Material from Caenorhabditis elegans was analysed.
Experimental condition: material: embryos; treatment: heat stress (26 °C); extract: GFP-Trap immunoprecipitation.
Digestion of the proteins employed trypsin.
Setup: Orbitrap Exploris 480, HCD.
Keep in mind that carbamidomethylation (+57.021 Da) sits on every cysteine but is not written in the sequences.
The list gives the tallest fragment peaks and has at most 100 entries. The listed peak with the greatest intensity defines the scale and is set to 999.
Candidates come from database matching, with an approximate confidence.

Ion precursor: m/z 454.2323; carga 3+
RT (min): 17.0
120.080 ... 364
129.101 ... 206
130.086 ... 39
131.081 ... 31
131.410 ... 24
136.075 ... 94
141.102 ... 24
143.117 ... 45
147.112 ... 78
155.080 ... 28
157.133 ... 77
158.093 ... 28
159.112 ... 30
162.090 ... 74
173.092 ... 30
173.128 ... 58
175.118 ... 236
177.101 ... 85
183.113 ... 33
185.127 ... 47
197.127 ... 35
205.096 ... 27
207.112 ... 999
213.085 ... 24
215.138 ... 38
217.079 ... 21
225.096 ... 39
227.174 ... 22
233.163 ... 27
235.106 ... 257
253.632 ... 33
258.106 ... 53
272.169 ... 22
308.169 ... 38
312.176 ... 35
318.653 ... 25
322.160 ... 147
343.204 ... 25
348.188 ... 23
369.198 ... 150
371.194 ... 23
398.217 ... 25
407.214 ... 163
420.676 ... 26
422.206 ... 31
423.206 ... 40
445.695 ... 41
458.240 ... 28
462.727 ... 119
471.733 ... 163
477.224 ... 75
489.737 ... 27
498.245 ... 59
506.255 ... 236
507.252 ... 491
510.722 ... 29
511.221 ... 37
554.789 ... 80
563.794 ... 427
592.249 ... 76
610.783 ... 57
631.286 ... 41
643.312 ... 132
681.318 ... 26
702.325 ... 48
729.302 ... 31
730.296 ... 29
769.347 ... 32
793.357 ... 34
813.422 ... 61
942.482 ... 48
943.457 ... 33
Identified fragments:
a2: 207.112
y9(2+): 507.252
y10(2+): 563.794
immonium F: 120.080
b2: 235.106
y4: 506.255
y1: 175.118
y7(2+): 407.214
y8(2+): 471.733
y3: 369.198
y5(2+): 322.160
y5: 643.312
y8-18(2+): 462.727
y10-18(2+): 554.789
int LA-28: 157.133
y7: 813.422
y9-18(2+): 498.245
int AEG: 258.106
int LA: 185.127
int GLH: 308.169
y2: 312.176
y4(2+): 253.632
y1-17: 158.093
b3: 348.188
int LAEG: 371.194
Likeliest peptide: SFLAEGLHHGHR
Certainty: high
Modified residues: none
Theoretical neutral mass: 1359.6796 Da
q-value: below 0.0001
Protein: Elongator complex protein 4 (elpc-4, Q18195)